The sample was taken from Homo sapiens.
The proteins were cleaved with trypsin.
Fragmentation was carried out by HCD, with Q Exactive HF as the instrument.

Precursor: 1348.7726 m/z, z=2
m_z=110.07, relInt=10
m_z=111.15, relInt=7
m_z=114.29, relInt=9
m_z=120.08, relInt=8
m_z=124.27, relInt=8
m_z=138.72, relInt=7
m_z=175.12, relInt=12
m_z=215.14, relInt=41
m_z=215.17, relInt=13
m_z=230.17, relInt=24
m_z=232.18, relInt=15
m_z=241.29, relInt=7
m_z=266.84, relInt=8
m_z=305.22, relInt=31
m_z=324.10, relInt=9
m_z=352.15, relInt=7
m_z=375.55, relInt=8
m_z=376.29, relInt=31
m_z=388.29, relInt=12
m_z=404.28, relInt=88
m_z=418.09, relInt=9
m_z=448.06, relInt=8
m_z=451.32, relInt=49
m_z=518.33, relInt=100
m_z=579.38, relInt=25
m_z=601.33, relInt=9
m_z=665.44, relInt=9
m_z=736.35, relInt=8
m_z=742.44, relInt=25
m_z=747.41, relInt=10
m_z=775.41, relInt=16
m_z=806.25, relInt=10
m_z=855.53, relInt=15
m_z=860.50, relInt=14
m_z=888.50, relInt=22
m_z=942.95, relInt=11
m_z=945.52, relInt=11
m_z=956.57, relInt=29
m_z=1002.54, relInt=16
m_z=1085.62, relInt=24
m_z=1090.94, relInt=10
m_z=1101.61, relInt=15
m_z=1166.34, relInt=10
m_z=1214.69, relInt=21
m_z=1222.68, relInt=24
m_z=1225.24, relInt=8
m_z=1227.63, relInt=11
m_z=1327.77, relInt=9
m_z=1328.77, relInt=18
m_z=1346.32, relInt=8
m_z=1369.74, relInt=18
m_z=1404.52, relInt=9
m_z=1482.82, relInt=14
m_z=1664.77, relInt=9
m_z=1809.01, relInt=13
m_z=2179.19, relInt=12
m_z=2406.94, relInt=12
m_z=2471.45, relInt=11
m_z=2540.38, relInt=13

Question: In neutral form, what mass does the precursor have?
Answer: 2695.531 Da, obtained as 2 × (m/z − 1.00728).

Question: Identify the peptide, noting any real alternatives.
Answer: [+304.2071]-VNPC[+57.0215]IGGVILFHETLYQK[+304.2071]
Posterior probability: 0.90

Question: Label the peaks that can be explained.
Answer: 518.33 b2, 404.28 b1, 451.32 y1, 376.29 a1, 305.22 cleaved tag, 956.57 y5, 742.44 y3, 579.38 y2, 1222.68 y7, 1085.62 y6, 888.50 b5, 1214.69 b9, 1369.74 y8, 775.41 b4, 1002.54 b7, 855.53 y4, 1101.61 b8, 860.50 a5, 1482.82 y9, 1809.01 y13, 2179.19 y16, 945.52 b6, 747.41 a4, 110.07 immonium H, 1327.77 b10, 120.08 immonium F

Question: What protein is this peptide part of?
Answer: Fructose-bisphosphate aldolase A (ALDOA, P04075), residues 70 to 87.